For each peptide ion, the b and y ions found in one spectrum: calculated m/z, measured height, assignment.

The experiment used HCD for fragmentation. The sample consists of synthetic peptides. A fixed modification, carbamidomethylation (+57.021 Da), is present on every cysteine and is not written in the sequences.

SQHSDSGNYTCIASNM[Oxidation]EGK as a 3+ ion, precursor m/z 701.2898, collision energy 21
* 376.666	13 = y7^2+
* 488.691	23 = b9^2+
* 513.223	17 = y9^2+
* 539.215	18 = b10^2+
* 563.747	13 = y10^2+
* 594.255	23 = y5
* 619.231	42 = b11^2+
* 645.279	13 = y11^2+
* 675.773	28 = b12^2+
* 681.287	78 = y6
* 711.291	30 = b13^2+
* 752.324	100 = y7
* 813.312	13 = b8
* 865.408	44 = y8
* 949.868	11 = b17^2+
* 976.375	18 = b9
* 1025.439	59 = y9
* 1077.423	15 = b10
* 1126.487	12 = y10
* 1237.454	13 = b11

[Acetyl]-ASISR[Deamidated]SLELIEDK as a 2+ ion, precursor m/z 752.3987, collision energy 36
* 147.113	26 = y1
* 201.087	26 = b2
* 262.140	73 = y2
* 314.171	40 = b3
* 391.182	55 = y3
* 401.203	26 = b4
* 504.266	54 = y4
* 617.350	44 = y5
* 746.393	36 = y6
* 859.477	30 = y7
* 946.509	100 = y8

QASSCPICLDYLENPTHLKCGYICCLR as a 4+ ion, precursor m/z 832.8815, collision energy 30
* 175.119	16 = y1
* 200.103	35 = b2
* 287.135	6 = b3
* 374.167	26 = b4
* 448.234	10 = y3
* 534.198	40 = b5
* 559.939	4 = y13^3+
* 597.953	12 = y14^3+
* 608.264	34 = y4
* 615.283	4 = y9^2+
* 631.250	6 = b6
* 671.825	12 = y10^2+
* 678.662	6 = y16^3+
* 721.348	25 = y5
* 733.017	6 = y17^3+
* 740.354	34 = y11^2+
* 744.334	37 = b7
* 790.878	15 = y12^2+
* 809.054	4 = y19^3+
* 839.405	97 = y13^2+
* 862.397	18 = y20^3+
* 884.412	12 = y6
* 896.426	82 = y14^2+
* 904.365	10 = b8
* 932.443	68 = y22^3+
* 941.433	35 = y7
* 960.948	100 = y15^2+
* 985.786	9 = y23^3+
* 1017.490	82 = y16^2+
* 1099.021	63 = y17^2+
* 1101.464	53 = y8
* 1132.476	28 = b10
* 1156.535	81 = y18^2+
* 1213.077	47 = y19^2+
* 1229.559	37 = y9
* 1293.092	68 = y20^2+
* 1342.643	26 = y10
* 1349.634	9 = y21^2+
* 1398.160	12 = y22^2+
* 1479.702	4 = y11

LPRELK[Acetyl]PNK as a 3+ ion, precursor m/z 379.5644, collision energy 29
* 147.113	7 = y1
* 179.608	2 = y3^2+
* 261.156	8 = y2
* 358.208	30 = y3
* 463.775	5 = y7^2+
* 496.288	8 = b4
* 512.301	100 = y8^2+
* 528.314	3 = y4
* 609.372	4 = b5
* 770.441	1 = y6
* 779.477	3 = b6

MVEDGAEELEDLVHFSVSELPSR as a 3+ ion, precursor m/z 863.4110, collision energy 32
* 175.119	22 = y1
* 231.116	77 = b2
* 359.204	38 = y3
* 360.159	15 = b3
* 472.288	24 = y4
* 475.186	9 = b4
* 579.799	29 = y10^2+
* 603.244	6 = b6
* 629.333	6 = y11^2+
* 688.362	38 = y6
* 743.388	15 = y13^2+
* 787.431	22 = y7
* 807.910	17 = y14^2+
* 864.452	31 = y15^2+
* 874.463	61 = y8
* 928.973	45 = y16^2+
* 993.494	39 = y17^2+
* 1021.531	77 = y9
* 1029.013	19 = y18^2+
* 1057.524	46 = y19^2+
* 1115.037	52 = y20^2+
* 1115.515	57 = b20^2+
* 1158.590	100 = y10
* 1179.558	57 = y21^2+
* 1218.483	6 = b11
* 1229.093	9 = y22^2+
* 1257.659	38 = y11
* 1370.743	21 = y12
* 1485.770	15 = y13
* 1727.896	6 = y15

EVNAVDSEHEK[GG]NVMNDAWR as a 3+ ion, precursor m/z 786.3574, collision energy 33
* 175.119	31 = y1
* 229.118	28 = b2
* 343.161	25 = b3
* 361.198	13 = y2
* 414.198	19 = b4
* 432.235	59 = y3
* 547.262	22 = y4
* 661.305	55 = y5
* 757.352	68 = y11^2+
* 792.346	100 = y6
* 821.873	7 = y12^2+
* 865.389	56 = y13^2+
* 891.414	40 = y7
* 905.905	6 = b15^2+
* 922.903	98 = y14^2+
* 963.418	14 = b16^2+
* 972.437	85 = y15^2+
* 998.937	8 = b17^2+
* 1005.457	73 = y8
* 1007.955	55 = y16^2+
* 1064.977	69 = y17^2+
* 1247.595	47 = y9
* 1376.638	40 = y10
* 1513.696	15 = y11

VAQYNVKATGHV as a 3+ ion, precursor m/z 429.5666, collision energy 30
* 118.086	22 = y1
* 171.113	47 = b2
* 255.145	28 = y2
* 299.171	4 = b3
* 306.677	4 = y6^2+
* 312.167	17 = y3
* 356.211	4 = y7^2+
* 413.214	29 = y4
* 484.251	46 = y5
* 494.764	61 = y9^2+
* 558.793	34 = y10^2+
* 576.278	9 = b5
* 585.307	6 = b11^2+
* 594.312	100 = y11^2+
* 612.346	62 = y6
* 711.415	22 = y7
* 825.458	41 = y8
* 988.521	40 = y9

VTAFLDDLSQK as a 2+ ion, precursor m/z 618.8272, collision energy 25
* 147.113	4 = y1
* 201.123	51 = b2
* 272.160	7 = b3
* 275.171	3 = y2
* 362.203	12 = y3
* 409.716	2 = y7^2+
* 419.229	10 = b4
* 475.287	7 = y4
* 483.251	8 = y8^2+
* 518.769	13 = y9^2+
* 532.313	6 = b5
* 569.293	12 = y10^2+
* 590.314	9 = y5
* 647.340	2 = b6
* 705.341	52 = y6
* 762.367	2 = b7
* 818.425	63 = y7
* 875.451	2 = b8
* 965.494	58 = y8
* 1036.531	100 = y9
* 1137.579	19 = y10